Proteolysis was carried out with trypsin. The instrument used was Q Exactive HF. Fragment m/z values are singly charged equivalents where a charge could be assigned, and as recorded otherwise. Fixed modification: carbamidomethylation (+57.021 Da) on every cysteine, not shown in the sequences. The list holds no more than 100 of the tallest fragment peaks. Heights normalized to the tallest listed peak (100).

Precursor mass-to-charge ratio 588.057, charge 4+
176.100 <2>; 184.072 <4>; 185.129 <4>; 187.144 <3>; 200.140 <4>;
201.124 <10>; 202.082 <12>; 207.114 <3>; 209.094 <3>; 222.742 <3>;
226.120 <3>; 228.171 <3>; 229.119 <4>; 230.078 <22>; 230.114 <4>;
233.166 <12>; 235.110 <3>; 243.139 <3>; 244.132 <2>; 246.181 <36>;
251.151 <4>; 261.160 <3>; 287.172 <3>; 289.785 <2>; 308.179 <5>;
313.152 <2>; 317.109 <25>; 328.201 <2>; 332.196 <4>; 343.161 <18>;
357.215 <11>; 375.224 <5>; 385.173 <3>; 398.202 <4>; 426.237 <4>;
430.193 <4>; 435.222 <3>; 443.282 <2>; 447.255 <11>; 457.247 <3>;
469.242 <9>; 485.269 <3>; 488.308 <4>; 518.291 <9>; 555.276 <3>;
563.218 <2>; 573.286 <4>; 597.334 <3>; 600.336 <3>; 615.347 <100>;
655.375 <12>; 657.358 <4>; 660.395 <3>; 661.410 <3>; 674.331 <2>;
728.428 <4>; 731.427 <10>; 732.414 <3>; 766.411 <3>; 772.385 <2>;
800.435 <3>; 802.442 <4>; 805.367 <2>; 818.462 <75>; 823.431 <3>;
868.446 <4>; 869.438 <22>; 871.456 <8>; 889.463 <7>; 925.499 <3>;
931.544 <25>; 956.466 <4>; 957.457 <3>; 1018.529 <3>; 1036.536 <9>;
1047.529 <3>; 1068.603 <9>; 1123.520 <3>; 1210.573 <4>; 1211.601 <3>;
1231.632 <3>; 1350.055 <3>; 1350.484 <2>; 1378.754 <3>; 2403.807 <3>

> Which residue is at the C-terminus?
Lysine, i.e. K.

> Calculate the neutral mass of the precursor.
M = (m/z − 1.00728) × 4 = 2348.199 Da.

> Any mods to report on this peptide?
No, none.

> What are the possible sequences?
ASNDLLNKDFYHLSAATLEVK
Probability correct: 99%

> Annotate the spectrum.
y2-H2O = 228.171, int. SAA = 230.114, y2 = 246.181, int. SND = 317.109, int. NDL = 343.161, y3-H2O = 357.215, y3 = 375.224, int. SNDL = 430.193, y4 = 488.308, y6 = 660.395, y7 = 731.427, y8 = 818.462, y15²⁺ = 868.446, y9 = 931.544, y10 = 1068.603

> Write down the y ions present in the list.
y2, y3, y4, y6, y7, y8, y9, y10 and y15.

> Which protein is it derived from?
Mitochondrial outer membrane protein porin (BJF96_g2586, A0A2J8DCR5), residues 12 to 32.

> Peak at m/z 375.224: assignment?
The signal at m/z 375.224 corresponds to y3, namely the last 3 residues (EVK), charge 1+.